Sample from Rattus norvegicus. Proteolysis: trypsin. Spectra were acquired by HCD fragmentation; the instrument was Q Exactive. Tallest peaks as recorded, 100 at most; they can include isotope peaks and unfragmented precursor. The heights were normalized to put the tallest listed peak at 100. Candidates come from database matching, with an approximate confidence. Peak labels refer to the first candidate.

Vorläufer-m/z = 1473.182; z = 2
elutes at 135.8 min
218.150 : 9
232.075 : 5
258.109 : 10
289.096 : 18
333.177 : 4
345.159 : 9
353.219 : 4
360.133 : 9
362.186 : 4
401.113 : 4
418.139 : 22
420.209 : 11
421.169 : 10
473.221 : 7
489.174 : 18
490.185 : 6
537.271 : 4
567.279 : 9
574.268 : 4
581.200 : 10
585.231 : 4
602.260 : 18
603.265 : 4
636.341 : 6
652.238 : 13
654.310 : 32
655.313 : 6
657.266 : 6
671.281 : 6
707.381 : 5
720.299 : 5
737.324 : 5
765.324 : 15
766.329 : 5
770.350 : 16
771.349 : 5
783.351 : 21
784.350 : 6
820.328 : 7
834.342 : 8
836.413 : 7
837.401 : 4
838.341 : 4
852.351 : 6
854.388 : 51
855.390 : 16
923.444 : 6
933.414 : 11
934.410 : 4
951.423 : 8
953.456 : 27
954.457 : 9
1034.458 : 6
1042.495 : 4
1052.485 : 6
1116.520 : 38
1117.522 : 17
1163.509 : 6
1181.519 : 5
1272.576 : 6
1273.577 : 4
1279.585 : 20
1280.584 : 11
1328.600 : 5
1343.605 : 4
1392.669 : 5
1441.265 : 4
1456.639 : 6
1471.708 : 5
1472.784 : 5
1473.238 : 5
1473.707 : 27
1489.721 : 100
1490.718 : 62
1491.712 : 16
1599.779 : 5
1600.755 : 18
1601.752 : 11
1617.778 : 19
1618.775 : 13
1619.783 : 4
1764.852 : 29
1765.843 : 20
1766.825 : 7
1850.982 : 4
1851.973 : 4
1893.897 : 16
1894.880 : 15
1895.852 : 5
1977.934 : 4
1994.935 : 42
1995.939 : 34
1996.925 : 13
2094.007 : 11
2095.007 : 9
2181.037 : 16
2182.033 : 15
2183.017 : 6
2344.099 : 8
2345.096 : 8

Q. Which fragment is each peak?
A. 218.150 = y2, 333.177 = y3, 420.209 = y4, 567.279 = y5, 654.310 = y6, 783.351 = y7, 854.388 = y8, 953.456 = y9, 1116.520 = y10, 1279.585 = y11, 1392.669 = y12, 1489.721 = y13, 1617.778 = y14, 1764.852 = y15, 1893.897 = y16, 1994.935 = y17, 2094.007 = y18, 2181.037 = y19, 2344.099 = y20, 345.159 = b3, 473.221 = b4, 602.260 = b5, 765.324 = b6, 852.351 = b7, 951.423 = b8, 1181.519 = b10, 1456.639 = b12, 1599.779 = y14-18, 1600.755 = y14-17, 585.231 = b5-17, 834.342 = b7-18, 933.414 = b8-18, 1034.458 = b9-18, 1163.509 = b10-18, 574.268 = a5, 737.324 = a6, 232.075 = internal AC[Carbamidomethyl], 258.109 = internal QE, 289.096 = internal C[Carbamidomethyl]Q, 360.133 = internal AC[Carbamidomethyl]Q, 418.139 = internal C[Carbamidomethyl]QE, 421.169 = internal QEY, 489.174 = internal AC[Carbamidomethyl]QE, 537.271 = internal PLYY, 581.200 = internal C[Carbamidomethyl]QEY, 636.341 = internal PLYYV, 707.381 = internal PLYYVA, 603.265 = b5 13C, 655.313 = y6 13C, 766.329 = b6 13C, 784.350 = y7 13C, 855.390 = y8 13C, 934.410 = b8-18 13C, 954.457 = y9 13C, 1117.522 = y10 13C, 1280.584 = y11 13C, 1490.718 = y13 13C, 1491.712 = y13 13C2, 1601.752 = y14-17 13C, 1618.775 = y14 13C, 1619.783 = y14 13C2, 1765.843 = y15 13C, 1995.939 = y17 13C, 2095.007 = y18 13C, 2182.033 = y19 13C, 2345.096 = y20 13C

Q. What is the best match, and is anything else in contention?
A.
- IAC[Carbamidomethyl]QEYSVTEFQPLYYVAESFSDAK: 99%

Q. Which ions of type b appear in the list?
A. b3, b4, b5, b6, b7, b8, b10 and b12.

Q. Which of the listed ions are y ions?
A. y2, y3, y4, y5, y6, y7, y8, y9, y10, y11, y12, y13, y14, y15, y16, y17, y18, y19 and y20.